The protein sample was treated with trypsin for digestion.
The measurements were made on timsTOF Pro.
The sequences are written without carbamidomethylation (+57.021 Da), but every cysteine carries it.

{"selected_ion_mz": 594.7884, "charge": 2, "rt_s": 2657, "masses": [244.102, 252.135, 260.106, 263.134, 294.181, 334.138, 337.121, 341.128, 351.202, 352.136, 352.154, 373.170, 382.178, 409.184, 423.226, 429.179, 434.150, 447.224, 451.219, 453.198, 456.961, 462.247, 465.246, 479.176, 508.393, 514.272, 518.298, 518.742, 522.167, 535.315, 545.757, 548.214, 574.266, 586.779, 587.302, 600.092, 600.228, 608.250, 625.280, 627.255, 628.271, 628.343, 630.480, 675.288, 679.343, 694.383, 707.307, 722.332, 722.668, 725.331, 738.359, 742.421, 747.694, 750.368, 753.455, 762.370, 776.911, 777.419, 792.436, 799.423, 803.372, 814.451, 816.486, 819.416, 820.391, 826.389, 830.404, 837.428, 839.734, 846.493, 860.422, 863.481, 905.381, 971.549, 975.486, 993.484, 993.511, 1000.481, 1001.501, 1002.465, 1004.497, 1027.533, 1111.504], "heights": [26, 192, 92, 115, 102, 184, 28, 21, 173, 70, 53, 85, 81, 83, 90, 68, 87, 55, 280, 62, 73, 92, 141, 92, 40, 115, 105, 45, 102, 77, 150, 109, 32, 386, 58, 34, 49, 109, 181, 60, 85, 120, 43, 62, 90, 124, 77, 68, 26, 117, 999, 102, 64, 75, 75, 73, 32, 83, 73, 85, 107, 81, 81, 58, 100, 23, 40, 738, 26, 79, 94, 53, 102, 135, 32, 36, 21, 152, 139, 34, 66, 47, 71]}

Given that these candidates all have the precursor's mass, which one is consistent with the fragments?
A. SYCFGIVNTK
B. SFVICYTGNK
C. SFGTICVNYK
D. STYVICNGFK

D, STYVICNGFK.

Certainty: 99%
Peak assignments:
y6 738.359
y7 837.428
b4 451.219
b3-H2O 334.138
y5 625.280
y3 351.202
y4 465.246
y5-NH3 608.250
y2 294.181
a4 423.226
b3 352.154